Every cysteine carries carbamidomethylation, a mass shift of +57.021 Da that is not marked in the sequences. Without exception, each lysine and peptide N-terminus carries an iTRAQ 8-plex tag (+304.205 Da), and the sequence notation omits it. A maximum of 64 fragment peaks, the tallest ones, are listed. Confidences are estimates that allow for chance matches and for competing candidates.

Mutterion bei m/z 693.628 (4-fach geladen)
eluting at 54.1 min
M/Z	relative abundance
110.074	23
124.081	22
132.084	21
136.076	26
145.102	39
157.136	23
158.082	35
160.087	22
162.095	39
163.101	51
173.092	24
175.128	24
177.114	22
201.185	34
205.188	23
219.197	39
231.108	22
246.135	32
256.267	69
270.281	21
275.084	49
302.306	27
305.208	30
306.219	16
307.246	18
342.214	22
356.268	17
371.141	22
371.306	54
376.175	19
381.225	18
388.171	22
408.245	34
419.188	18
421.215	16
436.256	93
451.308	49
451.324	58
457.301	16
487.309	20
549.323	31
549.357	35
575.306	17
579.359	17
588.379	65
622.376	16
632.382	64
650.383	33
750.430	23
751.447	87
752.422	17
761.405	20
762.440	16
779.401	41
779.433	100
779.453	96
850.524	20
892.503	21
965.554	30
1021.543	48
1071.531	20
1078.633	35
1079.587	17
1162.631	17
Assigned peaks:
451.324 y1 +K
588.379 y2 +H
751.447 y3 +Y
850.524 y4 +V
965.554 y5 +D
1078.633 y6 +I
436.256 b1 +M
650.383 b3 +LT
779.433 b4 +E
892.503 b5 +L
1021.543 b6 +E
632.382 b3-H2O
761.405 b4-H2O
388.171 INC internal
110.074 H immonium
136.076 Y immonium
Call: MLTELETAINCLIDVYHK
Confidence: 0.99
Close rivals: none
Modifications: only the fixed ones
Chemical formula: C109[13C]14H203N29[15N]2O36S2
Monoisotopic mass: 2770.4859 Da
Explained intensity: 35%
Bonds covered: 11 of 17
Source protein: Protein S100 (S100A8, A0ABI7WQM1)
Residues: 36-53
Protein's organism: Felis catus
Measured neutral mass: 2770.483 Da

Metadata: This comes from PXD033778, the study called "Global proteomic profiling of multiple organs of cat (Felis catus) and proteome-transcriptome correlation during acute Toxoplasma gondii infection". The sample originates from Felis catus. Digestion protease: trypsin. Which instrument? TripleTOF 5600.